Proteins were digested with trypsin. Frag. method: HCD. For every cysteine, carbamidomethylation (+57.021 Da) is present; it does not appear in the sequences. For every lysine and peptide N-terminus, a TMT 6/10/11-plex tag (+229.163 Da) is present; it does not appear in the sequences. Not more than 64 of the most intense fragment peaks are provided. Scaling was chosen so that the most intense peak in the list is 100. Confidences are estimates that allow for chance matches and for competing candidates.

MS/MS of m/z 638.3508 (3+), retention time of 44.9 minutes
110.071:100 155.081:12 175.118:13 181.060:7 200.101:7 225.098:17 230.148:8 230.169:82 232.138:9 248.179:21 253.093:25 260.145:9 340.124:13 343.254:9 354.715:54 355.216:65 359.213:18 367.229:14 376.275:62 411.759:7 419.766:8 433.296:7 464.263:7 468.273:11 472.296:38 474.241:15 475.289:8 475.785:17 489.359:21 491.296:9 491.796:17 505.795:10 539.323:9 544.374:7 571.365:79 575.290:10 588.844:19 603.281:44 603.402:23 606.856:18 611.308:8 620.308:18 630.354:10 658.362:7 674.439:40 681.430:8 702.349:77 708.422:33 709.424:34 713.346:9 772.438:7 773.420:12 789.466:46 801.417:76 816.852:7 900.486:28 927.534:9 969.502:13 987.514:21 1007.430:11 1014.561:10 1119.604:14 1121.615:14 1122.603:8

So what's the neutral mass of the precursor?
Subtract 1.00728 from the m/z and multiply the result by 3: 1912.031 Da.

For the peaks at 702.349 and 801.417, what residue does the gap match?
The match is valine (V): gap 99.068, residue mass 99.068.

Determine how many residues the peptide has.
13 residues.

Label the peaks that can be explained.
110.071 → imm H
230.169 → cleaved tag
702.349 → b4
801.417 → b5
376.275 → y1
789.466 → y5
603.281 → b3
674.439 → y4
900.486 → b6
253.093 → int. HD
603.402 → y3
489.359 → y2
987.514 → b7
620.308 → b9²⁺
225.098 → int. SH
474.241 → b2
969.502 → b7-H2O
340.124 → int. SHD
773.420 → a5
575.290 → a3
772.438 → y5-NH3

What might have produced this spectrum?
DEQ(deam)VVVSHDANLK (98%)

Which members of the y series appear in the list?
y1, y2, y3, y4 and y5.

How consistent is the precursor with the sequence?
theoretical_mz=638.3509; error=-0.1 ppm.